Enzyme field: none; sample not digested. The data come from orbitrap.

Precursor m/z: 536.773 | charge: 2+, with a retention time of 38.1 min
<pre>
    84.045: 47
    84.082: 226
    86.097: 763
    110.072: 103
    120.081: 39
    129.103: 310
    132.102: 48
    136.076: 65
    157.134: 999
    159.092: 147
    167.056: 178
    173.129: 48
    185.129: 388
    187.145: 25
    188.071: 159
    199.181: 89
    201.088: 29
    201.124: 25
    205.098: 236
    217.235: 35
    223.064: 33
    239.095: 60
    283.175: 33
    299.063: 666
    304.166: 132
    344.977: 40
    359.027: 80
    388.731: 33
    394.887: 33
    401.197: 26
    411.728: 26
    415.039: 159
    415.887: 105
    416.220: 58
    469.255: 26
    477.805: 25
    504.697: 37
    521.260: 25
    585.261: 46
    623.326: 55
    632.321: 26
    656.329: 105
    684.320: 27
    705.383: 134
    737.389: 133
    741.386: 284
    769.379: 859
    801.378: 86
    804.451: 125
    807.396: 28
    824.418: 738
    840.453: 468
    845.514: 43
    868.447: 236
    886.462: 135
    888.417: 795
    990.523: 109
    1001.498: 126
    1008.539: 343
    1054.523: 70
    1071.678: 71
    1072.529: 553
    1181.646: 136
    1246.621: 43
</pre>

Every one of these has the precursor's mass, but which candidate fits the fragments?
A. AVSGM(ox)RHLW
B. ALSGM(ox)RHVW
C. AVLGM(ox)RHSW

Candidate B.

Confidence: 0.99
Identified fragments: 205.098 is y1; 304.166 is y2; 801.378 is y6; 401.197 is y6(2+); 888.417 is y7; 1001.498 is y8; 185.129 is b2; 632.321 is b6; 769.379 is b7; 868.447 is b8; 737.389 is y6-CH4SO; 824.418 is y7-CH4SO; 705.383 is b7-CH4SO; 804.451 is b8-CH4SO; 157.134 is a2; 741.386 is a7; 840.453 is a8; 173.129 is int. LS-CO; 201.124 is int. LS; 86.097 is imm. L/I; 110.072 is imm. H; 159.092 is imm. W